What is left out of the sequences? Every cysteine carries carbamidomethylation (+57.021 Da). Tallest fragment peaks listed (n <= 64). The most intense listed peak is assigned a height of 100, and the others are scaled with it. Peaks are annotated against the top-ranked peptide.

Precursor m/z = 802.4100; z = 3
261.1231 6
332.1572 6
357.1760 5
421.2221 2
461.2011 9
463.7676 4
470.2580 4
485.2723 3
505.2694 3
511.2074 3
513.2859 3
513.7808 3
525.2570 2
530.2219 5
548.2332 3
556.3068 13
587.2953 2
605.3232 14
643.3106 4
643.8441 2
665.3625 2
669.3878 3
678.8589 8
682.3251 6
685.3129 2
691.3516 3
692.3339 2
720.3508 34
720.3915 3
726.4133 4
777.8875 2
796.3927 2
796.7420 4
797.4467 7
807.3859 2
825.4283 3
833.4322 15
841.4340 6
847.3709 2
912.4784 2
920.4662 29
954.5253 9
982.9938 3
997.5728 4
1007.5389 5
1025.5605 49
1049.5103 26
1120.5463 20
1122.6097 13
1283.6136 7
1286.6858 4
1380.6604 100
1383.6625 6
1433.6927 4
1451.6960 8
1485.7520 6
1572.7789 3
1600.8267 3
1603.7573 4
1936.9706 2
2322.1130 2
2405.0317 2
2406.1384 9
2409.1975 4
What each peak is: 605.32 (y5) | 720.35 (y6) | 833.43 (y7) | 920.47 (y8) | 1049.51 (y9) | 525.26 (y9²⁺) | 1120.55 (y10) | 1283.61 (y11) | 1380.66 (y12) | 1451.70 (y13) | 357.18 (b3) | 470.26 (b4) | 726.41 (b6) | 841.43 (b7) | 421.22 (b7²⁺) | 954.53 (b8) | 1025.56 (b9) | 513.29 (b9²⁺) | 1122.61 (b10) | 678.86 (b12²⁺) | 1485.75 (b13) | 1572.78 (b14) | 682.33 (y12-NH3²⁺) | 1433.69 (y13-H2O) | 1007.54 (b9-H2O) | 777.89 (b14-H2O²⁺) | 261.12 (internal-PY) | 332.16 (internal-APY) | 461.20 (internal-PYAE) | 485.27 (internal-LKQD) | 548.23 (internal-PYAES)
Top candidate: VEQLKQDLAPYAESLDSETLR
Estimated confidence: very high
Chemical formula: C104H169N27O38
Calculated mass: 2404.2122 Da
Precursor error: -1.7 ppm
Matched intensity: 77%
Backbone bonds with an ion: 13 of 20
Order not fixed by the main ion series: V1-Q3, K5-Q6, S17-R21

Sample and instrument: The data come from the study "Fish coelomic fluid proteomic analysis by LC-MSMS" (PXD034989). The peptides result from digestion with trypsin. Mass spectrometer: timsTOF Pro.